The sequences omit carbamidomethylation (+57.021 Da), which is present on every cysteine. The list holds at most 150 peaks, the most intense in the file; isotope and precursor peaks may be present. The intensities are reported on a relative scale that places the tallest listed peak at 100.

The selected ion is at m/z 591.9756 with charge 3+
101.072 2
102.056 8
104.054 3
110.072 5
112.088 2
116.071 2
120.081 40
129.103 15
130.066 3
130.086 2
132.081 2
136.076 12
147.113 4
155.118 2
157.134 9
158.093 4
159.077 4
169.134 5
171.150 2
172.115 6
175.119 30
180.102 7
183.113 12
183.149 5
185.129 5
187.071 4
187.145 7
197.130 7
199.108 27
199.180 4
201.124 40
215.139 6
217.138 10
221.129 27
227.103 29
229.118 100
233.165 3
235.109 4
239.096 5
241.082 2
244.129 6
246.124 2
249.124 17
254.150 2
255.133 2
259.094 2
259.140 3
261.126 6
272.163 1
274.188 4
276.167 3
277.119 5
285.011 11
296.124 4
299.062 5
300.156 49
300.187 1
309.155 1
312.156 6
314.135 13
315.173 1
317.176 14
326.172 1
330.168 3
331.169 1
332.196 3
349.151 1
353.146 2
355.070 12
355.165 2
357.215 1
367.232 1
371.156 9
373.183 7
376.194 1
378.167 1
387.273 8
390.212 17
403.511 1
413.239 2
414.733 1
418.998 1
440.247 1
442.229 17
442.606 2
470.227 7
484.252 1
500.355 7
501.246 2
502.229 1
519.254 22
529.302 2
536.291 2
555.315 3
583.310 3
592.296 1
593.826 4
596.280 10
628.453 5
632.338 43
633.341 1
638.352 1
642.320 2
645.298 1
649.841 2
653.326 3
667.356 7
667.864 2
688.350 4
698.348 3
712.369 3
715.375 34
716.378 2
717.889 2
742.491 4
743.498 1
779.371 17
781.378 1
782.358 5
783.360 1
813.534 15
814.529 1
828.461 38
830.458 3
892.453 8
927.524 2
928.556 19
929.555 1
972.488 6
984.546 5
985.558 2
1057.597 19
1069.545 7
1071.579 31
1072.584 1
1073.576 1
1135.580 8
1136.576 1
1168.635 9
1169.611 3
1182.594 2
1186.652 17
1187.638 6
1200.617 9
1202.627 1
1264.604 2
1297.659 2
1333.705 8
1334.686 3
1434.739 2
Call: IDALPESGVLM(ox)LENTR
Estimated probability: 0.99
Molecular formula: C75H128N20O27S
Monoisotopic mass: 1772.8979 Da
Precursor mass error: +4.0 ppm
Bonds covered: 11 of 15
Interpreted peaks:
m/z 102.056: Imm-E
m/z 104.054: Imm-M
m/z 112.088: Imm-R-NH3
m/z 158.093: y1-NH3
m/z 175.119: y1
m/z 201.124: a2
m/z 229.118: b2
m/z 244.129: int. SGV
m/z 259.140: y2-NH3
m/z 272.163: a3
m/z 276.167: y2
m/z 296.124: int. PES-H2O
m/z 300.156: b3
m/z 314.135: int. PES
m/z 357.215: int. SGVL
m/z 371.156: int. PESG
m/z 373.183: y3-NH3
m/z 390.212: y3
m/z 413.239: b4
m/z 470.227: int. PESGV
m/z 501.246: y4-H2O
m/z 502.229: y4-NH3
m/z 519.254: y4
m/z 583.310: int. PESGVL
m/z 632.338: y5
m/z 633.341: y5 isotope
m/z 715.375: y6-CH4SO
m/z 716.378: y6-CH4SO isotope
m/z 779.371: y6
m/z 828.461: y7-CH4SO
m/z 892.453: y7
m/z 927.524: y8-CH4SO
m/z 984.546: y9-CH4SO
m/z 985.558: y9-CH4SO isotope
m/z 1071.579: y10-CH4SO
m/z 1072.584: y10-CH4SO isotope
m/z 1135.580: y10
m/z 1136.576: y10 isotope
m/z 1200.617: y11-CH4SO
Probably co-isolated: IDITFEEDANKLIVR/3 at m/z 592.66, with y2 274.188, y3 387.273, y4 500.355, y5 628.453, y6 742.491, y7 813.534, y8 928.556, y9 1057.597, y10 1186.652, y11 1333.705

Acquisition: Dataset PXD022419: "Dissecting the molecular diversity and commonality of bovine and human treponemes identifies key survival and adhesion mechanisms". Recorded for this sample: material: cell pellet. Digestion protease: trypsin. Run on Q Exactive.